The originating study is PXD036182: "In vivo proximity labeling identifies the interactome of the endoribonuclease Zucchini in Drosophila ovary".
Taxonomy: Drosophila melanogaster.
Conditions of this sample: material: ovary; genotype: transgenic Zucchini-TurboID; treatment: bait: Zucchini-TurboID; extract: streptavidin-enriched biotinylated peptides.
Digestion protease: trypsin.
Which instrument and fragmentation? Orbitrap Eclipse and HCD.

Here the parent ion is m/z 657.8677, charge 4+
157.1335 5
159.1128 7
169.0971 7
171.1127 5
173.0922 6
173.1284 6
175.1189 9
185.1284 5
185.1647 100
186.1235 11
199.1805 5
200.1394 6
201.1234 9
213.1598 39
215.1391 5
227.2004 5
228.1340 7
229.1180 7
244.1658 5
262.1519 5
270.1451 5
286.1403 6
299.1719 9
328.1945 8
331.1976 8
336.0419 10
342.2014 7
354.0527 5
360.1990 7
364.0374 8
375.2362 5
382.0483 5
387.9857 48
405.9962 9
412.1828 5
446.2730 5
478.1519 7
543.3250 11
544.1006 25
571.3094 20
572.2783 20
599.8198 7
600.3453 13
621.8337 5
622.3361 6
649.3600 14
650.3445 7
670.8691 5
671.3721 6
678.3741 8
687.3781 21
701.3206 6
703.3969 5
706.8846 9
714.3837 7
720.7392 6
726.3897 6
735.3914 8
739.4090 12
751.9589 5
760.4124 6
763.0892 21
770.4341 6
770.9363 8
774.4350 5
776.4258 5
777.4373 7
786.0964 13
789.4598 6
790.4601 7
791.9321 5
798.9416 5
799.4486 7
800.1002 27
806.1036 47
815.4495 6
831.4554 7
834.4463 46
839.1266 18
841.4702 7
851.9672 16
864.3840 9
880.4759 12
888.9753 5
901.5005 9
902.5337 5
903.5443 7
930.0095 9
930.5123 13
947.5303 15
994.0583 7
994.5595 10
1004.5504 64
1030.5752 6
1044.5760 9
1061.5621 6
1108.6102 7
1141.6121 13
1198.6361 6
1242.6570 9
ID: LVEAGATK(cam)VYAILTHGIFSGPAISR
Reliability: fair, 70%
Could also be: other (speculative, 30%)
Neutral mass: 2627.442 Da
Labelled peaks: 185.1647 is a2, 1004.5504 is y10, 806.1036 is y23^3, 834.4463 is y8, 213.1598 is b2, 763.0892 is y22^3, 687.3781 is y7, 571.3094 is y11^2, 839.1266 is y24^3, 851.9672 is y16^2, 947.5303 is y9, 600.3453 is y6, 930.5123 is y9-NH3, 1141.6121 is y11, 739.4090 is y21^3, 543.3250 is y5, 994.5595 is y18^2+i, 175.1189 is y1, 901.5005 is y17^2, 201.1234 is int. IS, 1044.5760 is y19^2, 1242.6570 is y12, 678.3741 is y13^2, 770.9363 is y15^2+i, 1108.6102 is y21^2, 229.1180 is int. VE, 994.0583 is y18^2, 169.0971 is int. PA, 342.2014 is b3, 841.4702 is b16^2, 173.0922 is int. AT, 770.4341 is y15^2, 622.3361 is y12^2+i, 173.1284 is int. IS-CO, 215.1391 is int. LT, 185.1284 is int. AI, 157.1335 is int. AI-CO, 621.8337 is y12^2, 262.1519 is y2, 375.2362 is y3, 446.2730 is y4, 171.1127 is int. GI